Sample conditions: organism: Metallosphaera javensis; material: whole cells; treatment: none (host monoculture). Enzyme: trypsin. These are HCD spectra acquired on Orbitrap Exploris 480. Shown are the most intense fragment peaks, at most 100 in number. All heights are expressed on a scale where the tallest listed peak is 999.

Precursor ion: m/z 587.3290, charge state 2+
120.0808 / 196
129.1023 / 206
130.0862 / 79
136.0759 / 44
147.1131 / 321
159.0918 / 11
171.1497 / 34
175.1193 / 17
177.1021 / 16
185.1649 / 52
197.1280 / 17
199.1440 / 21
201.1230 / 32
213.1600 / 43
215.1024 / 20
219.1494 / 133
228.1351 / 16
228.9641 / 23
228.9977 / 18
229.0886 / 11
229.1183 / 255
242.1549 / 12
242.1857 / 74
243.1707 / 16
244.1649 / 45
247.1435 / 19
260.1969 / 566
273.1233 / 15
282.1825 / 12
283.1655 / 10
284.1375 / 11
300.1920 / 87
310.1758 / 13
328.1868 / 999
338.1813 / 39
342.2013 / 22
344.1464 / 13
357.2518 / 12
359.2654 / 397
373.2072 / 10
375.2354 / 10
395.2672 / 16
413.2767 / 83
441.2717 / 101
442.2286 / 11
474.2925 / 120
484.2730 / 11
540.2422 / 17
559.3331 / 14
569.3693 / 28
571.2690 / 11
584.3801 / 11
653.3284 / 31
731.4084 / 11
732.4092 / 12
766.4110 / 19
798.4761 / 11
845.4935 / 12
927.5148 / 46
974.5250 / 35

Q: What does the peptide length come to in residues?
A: Residue count: 10.

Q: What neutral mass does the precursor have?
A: The m/z less the proton mass (1.00728), all multiplied by 2, is 1172.643 Da.

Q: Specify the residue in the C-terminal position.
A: Lysine, written K.

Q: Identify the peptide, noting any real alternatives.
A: FVEDVVQLPK
How sure: very strong

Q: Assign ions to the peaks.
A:
120.0808	imm F
129.1023	y1-H2O
130.0862	y1-NH3
147.1131	y1
219.1494	a2
244.1649	y2
247.1435	b2
357.2518	y3
584.3801	y5
798.4761	y7
927.5148	y8

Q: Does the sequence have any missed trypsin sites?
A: Missed sites: 0.

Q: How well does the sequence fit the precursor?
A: The m/z should be 587.3293 in theory, so the error is -0.6 ppm.

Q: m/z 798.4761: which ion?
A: The peak at m/z 798.4761 belongs to y7, i.e. the last 7 residues (DVVQLPK), charge 1+.